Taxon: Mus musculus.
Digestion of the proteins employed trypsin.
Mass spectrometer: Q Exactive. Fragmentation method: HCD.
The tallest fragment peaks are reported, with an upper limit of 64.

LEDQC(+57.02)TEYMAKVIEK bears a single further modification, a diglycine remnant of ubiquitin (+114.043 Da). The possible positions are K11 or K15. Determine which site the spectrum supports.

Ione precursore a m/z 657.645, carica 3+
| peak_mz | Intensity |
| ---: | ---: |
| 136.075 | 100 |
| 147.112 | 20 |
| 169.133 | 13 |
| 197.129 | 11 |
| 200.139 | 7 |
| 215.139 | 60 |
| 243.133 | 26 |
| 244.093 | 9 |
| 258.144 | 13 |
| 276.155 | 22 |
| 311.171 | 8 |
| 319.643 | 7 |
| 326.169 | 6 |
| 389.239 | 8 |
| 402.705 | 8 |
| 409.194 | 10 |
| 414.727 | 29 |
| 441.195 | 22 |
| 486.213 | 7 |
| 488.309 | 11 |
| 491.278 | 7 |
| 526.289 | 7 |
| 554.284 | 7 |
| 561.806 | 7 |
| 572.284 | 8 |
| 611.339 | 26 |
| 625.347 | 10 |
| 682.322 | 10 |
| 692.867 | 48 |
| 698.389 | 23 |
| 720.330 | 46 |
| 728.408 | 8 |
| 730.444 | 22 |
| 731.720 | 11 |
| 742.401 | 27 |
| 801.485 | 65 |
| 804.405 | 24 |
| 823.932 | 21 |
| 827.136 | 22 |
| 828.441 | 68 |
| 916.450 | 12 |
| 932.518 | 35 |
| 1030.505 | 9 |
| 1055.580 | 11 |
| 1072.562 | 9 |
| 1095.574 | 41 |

y1 at 147.112, y2 at 276.155 and y4 at 488.309 will fit K11 but will not fit K15. Localized to K11: LEDQC(+57.02)TEYMAK(+114.04)VIEK.

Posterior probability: 99%
Fragment matches: immonium Y at 136.075 | y1 at 147.112 | a2 at 215.139 | b2 at 243.133 | int. DQ at 244.093 | y2-H2O at 258.144 | y2 at 276.155 | y3 at 389.239 | b4 at 486.213 | y4 at 488.309 | y5 at 730.444 | y6 at 801.485 | y7 at 932.518 | y8 at 1095.574